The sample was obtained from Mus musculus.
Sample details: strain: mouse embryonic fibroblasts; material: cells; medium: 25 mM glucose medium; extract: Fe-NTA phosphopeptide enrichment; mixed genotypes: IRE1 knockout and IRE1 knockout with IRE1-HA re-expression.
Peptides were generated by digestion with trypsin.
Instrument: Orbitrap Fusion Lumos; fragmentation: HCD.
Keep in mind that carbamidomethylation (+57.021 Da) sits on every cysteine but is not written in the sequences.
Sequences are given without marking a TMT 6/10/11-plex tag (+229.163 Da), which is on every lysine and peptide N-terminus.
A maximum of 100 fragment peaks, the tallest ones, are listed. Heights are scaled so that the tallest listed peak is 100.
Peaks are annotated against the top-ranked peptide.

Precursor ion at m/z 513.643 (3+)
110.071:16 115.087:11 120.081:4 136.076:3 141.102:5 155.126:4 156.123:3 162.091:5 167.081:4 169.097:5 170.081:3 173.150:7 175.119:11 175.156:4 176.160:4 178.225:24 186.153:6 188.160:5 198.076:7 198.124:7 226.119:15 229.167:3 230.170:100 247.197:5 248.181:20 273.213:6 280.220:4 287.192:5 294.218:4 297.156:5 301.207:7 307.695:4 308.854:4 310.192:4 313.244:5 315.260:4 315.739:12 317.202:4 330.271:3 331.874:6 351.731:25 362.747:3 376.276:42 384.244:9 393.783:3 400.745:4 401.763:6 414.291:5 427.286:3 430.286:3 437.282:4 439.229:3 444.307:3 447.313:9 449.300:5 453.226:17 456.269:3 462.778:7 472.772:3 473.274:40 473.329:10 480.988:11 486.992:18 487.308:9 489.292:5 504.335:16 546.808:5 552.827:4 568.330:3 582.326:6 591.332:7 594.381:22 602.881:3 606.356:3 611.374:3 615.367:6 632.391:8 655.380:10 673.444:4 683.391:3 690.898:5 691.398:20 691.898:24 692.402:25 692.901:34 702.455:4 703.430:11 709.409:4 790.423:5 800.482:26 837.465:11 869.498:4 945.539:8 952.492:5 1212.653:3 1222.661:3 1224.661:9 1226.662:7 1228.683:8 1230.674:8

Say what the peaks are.
120.081 imm F, 230.170 tag ion, 294.218 b1++, 351.731 b2++, 376.276 y1+, 430.286 y2-NH3+, 447.313 y2+, 473.274 b5++, 546.808 b6++, 582.326 b7++, 594.381 y3+, 691.398 y4-H2O+, 702.455 b2+, 709.409 y4+, 837.465 y6+, 945.539 b5+, 952.492 y7+

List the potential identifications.
KDGADFAK - 0.99

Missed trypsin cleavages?
1, namely after K1.

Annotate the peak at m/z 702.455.
m/z 702.455 is labelled b2+, which refers to the first 2 residues (KD), charge 1+.

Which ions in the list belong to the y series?
y1, y2, y3, y4, y6 and y7.